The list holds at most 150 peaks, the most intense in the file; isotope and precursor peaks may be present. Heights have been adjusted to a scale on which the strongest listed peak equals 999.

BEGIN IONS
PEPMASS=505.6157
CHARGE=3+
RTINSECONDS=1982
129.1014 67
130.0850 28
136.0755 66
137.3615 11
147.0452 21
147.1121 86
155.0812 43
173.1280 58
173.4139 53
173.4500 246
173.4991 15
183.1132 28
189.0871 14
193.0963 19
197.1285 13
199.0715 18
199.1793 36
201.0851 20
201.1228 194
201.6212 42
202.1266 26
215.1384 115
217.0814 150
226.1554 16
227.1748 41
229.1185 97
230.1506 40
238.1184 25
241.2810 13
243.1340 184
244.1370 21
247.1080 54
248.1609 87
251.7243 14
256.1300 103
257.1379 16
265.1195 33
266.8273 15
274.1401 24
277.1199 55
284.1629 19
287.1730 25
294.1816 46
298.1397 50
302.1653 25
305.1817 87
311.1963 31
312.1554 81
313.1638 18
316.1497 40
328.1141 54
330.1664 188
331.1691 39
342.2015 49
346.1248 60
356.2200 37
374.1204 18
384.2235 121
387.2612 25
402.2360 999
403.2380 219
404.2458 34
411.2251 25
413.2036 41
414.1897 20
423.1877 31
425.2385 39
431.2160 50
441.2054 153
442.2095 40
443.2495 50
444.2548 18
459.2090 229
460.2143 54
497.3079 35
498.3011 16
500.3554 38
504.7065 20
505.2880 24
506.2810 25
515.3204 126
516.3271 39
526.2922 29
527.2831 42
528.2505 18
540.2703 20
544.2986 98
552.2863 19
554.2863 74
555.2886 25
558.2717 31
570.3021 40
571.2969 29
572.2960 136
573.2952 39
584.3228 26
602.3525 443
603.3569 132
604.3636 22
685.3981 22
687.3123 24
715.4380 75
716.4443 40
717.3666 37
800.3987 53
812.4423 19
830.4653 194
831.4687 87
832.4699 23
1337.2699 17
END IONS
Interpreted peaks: [(147.1121, "y1"), (248.1609, "y2"), (305.1817, "y3"), (402.2360, "y4"), (201.6212, "y4++"), (515.3204, "y5"), (602.3525, "y6"), (715.4380, "y7"), (830.4653, "y8"), (243.1340, "b2"), (330.1664, "b3"), (459.2090, "b4"), (572.2960, "b5"), (800.3987, "b7"), (129.1014, "y1-H2O"), (130.0850, "y1-NH3"), (230.1506, "y2-H2O"), (287.1730, "y3-H2O"), (384.2235, "y4-H2O"), (497.3079, "y5-H2O"), (312.1554, "b3-H2O"), (554.2863, "b5-H2O"), (215.1384, "a2"), (431.2160, "a4"), (544.2986, "a5"), (155.0812, "int. PG"), (173.1280, "int. IS-CO"), (183.1132, "int. IS-H2O"), (189.0871, "int. ES-CO"), (199.0715, "int. ES-H2O"), (199.1793, "int. II-CO"), (201.1228, "int. IS"), (217.0814, "int. ES"), (227.1748, "int. II"), (229.1185, "int. ID"), (238.1184, "int. PGT-H2O"), (256.1300, "int. PGT"), (298.1397, "int. DIS-H2O"), (316.1497, "int. DIS"), (328.1141, "int. ESE-H2O"), (342.2015, "int. IID"), (346.1248, "int. ESE"), (356.2200, "int. EII"), (443.2495, "int. SEII"), (202.1266, "int. IS M+1"), (244.1370, "b2 M+1"), (331.1691, "b3 M+1"), (403.2380, "y4 M+1"), (444.2548, "int. SEII M+1"), (460.2143, "b4 M+1"), (516.3271, "y5 M+1"), (555.2886, "b5-H2O M+1"), (573.2952, "b5 M+1"), (603.3569, "y6 M+1"), (604.3636, "y6 M+2"), (716.4443, "y7 M+1"), (831.4687, "y8 M+1"), (832.4699, "y8 M+2")]
Best hit: LESEIIDISLPGTK
Probability: 99%
Other possibilities: nothing close
PTMs: none
Source protein: Phenylalanine--tRNA ligase alpha subunit (pheS, Q8RHB4)
Precursor neutral mass: 1513.825 Da

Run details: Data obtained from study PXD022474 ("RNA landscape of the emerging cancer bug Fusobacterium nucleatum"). Sample organism: Fusobacterium nucleatum subsp. nucleatum ATCC 23726. Experimental condition: strain: ATCC 23726. Digestion protease: trypsin. Recorded with HCD fragmentation (instrument: Orbitrap Fusion).